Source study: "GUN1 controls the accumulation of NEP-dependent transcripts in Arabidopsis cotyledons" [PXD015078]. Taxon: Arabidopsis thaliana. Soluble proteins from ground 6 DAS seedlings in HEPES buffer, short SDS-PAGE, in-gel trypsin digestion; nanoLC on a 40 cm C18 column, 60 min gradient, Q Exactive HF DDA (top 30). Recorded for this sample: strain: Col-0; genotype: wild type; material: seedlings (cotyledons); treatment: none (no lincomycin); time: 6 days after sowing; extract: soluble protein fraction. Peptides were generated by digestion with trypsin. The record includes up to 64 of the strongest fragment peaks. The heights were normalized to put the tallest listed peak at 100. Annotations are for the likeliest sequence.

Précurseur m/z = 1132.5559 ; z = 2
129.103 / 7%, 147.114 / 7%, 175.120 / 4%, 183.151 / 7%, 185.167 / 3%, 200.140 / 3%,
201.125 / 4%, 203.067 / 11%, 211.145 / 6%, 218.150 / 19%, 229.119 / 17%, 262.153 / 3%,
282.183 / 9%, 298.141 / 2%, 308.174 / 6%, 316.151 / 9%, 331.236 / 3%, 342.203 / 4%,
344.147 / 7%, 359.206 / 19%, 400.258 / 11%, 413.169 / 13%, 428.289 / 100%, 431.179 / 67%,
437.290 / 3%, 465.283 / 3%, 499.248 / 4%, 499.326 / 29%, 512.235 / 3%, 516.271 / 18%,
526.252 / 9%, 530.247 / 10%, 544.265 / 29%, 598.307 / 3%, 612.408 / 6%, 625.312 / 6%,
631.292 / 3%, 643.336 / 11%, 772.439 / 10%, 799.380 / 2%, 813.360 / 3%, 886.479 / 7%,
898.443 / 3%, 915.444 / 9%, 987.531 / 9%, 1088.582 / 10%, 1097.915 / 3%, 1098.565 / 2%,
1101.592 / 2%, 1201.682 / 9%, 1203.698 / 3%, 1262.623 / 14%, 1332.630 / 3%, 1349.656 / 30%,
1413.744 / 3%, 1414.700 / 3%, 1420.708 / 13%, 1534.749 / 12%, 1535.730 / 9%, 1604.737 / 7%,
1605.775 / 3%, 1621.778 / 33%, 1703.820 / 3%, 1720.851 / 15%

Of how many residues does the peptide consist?
21 amino acid residues.

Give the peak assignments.
147.114 = y1 +K, 218.150 = y2 +A, 331.236 = y3 +L, 428.289 = y4 +P, 499.326 = y5 +A, 612.408 = y6 +L, 772.439 = y7 +C(cam), 886.479 = y8 +N, 987.531 = y9 +T, 1088.582 = y10 +T, 1262.623 = y11 +C(pam), 1349.656 = y12 +S, 1420.708 = y13 +A, 1534.749 = y14 +N, 1621.778 = y15 +S, 1720.851 = y16 +V, 203.067 = b2 +SD, 316.151 = b3 +L, 431.179 = b4 +D, 544.265 = b5 +I, 643.336 = b6 +V, 915.444 = b9 +SNA, 129.103 = y1-H2O, 200.140 = y2-H2O, 201.125 = y2-NH3, 1332.630 = y12-NH3, 1604.737 = y15-NH3, 1703.820 = y16-NH3, 298.141 = b3-H2O, 413.169 = b4-H2O, 526.252 = b5-H2O, 625.312 = b6-H2O, 516.271 = a5, 183.151 = int(PL-CO), 211.145 = int(PL), 229.119 = int(DL), 282.183 = int(LAP), 342.203 = int(LDI), 344.147 = int(DLD)

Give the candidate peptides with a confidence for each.
* SDLDIVSNASC(pam)TTNC(cam)LAPLAK [good]